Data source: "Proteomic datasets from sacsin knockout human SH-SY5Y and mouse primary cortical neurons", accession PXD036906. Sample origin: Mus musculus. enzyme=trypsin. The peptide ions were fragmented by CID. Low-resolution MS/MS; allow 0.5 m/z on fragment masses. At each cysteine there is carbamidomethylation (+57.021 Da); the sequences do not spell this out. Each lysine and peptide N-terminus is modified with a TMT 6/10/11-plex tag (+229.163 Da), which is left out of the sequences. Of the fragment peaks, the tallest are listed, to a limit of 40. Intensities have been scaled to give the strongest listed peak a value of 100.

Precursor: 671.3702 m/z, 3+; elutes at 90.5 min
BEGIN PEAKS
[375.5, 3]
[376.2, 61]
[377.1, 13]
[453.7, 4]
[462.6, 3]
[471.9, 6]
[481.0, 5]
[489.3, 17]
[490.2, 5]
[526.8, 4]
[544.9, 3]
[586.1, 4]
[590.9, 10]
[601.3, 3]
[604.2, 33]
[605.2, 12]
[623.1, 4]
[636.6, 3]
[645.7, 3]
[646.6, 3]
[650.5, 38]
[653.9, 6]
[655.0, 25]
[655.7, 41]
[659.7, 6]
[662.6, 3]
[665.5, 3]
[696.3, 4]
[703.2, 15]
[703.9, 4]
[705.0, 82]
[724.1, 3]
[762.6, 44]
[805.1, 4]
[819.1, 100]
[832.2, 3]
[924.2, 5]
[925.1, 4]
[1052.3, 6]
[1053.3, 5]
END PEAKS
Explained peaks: y1 +K 376.2, y2 +I 489.3, y3 +D 604.2, y4 +V 703.2, y5 +E 832.2, y7 2+ +QQ 544.9, y8 2+ +L 601.3, b3 +ETY 623.1, b4 +T 724.1, b6 +SL 924.2, b6 2+ 462.6, b7 +Q 1052.3, b7 2+ 526.8, b8 2+ +Q 590.9, b9 2+ +E 655.7, b10 2+ +V 705.0, b11 2+ +D 762.6, b12 2+ +I 819.1, y3-H2O 586.1, y1 isotope 377.1, y2 isotope 490.2, y3 isotope 605.2, b7 isotope 1053.3
Putative peptide: ETYTSLQQEVDIK - confident
Elemental formula: C83[13C]8H148N18[15N]2O30
Matched intensity: 79%
Cleavages seen: 10 of 12
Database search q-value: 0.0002
Protein: Kinesin-like protein KIF3B (Kif3b, Q61771)
Species: Mus musculus